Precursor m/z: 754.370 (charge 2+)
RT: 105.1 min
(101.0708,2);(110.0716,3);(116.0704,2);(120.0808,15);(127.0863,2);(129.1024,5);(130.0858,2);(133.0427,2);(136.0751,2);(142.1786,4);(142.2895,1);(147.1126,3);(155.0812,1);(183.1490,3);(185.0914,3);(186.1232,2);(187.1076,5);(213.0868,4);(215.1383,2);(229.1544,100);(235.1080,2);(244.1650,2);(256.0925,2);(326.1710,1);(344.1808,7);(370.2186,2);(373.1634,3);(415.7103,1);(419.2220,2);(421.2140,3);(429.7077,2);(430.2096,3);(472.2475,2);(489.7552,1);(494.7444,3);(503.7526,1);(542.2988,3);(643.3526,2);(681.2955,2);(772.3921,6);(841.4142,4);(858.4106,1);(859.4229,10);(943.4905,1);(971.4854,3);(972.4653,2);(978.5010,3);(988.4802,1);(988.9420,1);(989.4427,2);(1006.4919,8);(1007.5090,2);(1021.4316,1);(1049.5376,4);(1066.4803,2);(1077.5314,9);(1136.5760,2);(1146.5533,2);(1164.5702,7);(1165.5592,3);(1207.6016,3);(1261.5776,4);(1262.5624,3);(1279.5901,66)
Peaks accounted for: 120.0808 (immonium F), 185.0914 (internal-DP-CO), 186.1232 (a2), 213.0868 (internal-DP), 229.1544 (y2), 235.1080 (internal-SF), 326.1710 (y3-H2O), 344.1808 (y3), 370.2186 (b3), 421.2140 (b8-H2O²⁺), 494.7444 (b9-H2O²⁺), 503.7526 (b9²⁺), 542.2988 (b5), 643.3526 (b6), 772.3921 (b7), 841.4142 (b8-H2O), 859.4229 (b8), 978.5010 (a9), 988.4802 (b9-H2O), 1006.4919 (b9), 1049.5376 (a10), 1077.5314 (b10), 1146.5533 (b11-H2O), 1164.5702 (b11), 1261.5776 (b12-H2O), 1262.5624 (b12-NH3), 1279.5901 (b12)
Suggested sequence: NVRTATESFASDPI (confidence 0.99)
Elemental formula: C64H102N18O24
Calculated mass: 1506.7314 Da
Matched intensity: 77%
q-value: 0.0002
Organism: Homo sapiens
Neutral mass: 1506.725 Da

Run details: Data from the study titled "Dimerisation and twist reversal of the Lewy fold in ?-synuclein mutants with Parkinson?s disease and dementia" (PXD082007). Taxonomy: Homo sapiens. Proteins were proteolysed with trypsin. Precursor fragmentation: HCD.